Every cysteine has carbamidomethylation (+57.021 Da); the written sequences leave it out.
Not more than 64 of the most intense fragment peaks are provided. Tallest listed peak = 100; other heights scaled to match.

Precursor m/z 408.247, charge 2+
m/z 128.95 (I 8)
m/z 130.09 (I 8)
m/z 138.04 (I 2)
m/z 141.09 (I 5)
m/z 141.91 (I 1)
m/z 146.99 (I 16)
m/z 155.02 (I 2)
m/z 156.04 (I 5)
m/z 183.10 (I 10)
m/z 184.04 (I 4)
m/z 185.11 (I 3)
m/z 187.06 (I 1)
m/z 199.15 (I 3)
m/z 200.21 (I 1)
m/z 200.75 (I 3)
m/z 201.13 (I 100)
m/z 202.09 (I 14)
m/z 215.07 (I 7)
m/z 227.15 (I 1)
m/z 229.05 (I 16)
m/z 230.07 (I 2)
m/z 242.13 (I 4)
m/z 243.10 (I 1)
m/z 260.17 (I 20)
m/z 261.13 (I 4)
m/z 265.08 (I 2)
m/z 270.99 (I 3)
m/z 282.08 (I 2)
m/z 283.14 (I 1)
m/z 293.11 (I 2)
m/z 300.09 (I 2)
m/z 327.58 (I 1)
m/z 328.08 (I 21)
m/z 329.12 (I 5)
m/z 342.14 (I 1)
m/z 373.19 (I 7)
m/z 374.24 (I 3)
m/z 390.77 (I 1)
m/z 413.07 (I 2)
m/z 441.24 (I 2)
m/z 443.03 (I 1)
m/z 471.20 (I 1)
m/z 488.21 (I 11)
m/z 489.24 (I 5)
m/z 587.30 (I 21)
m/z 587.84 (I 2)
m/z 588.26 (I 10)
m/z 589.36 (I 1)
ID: DLVDIIK
Confidence in the match: 99%
Alternative assignments: -
Molecular formula: C37H66N8O12
Theoretical neutral mass: 814.4800 Da
Explained intensity: 66%
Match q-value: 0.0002
Source protein: Large ribosomal subunit protein uL23 (rplW, Q110A9)
Organism: Trichodesmium erythraeum
Residues whose order the peaks leave open: D1-L2
What each peak is:
  128.95 y1-H2O+
  146.99 y1+
  201.13 a2+
  229.05 b2+
  242.13 y2-H2O+
  260.17 y2+
  328.08 b3+
  373.19 y3+
  488.21 y4+
  489.24 y4+ iso1
  587.30 y5+

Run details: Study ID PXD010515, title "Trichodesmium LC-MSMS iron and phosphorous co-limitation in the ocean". Sample source (organism): Trichodesmium erythraeum IMS101. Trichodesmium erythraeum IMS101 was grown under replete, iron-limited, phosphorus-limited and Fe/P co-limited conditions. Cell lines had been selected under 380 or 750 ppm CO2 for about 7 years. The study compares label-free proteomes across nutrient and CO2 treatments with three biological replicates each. Digestion was done with trypsin. Source instrument: Orbitrap Fusion. The fragment scans are low resolution (about ±0.5 m/z).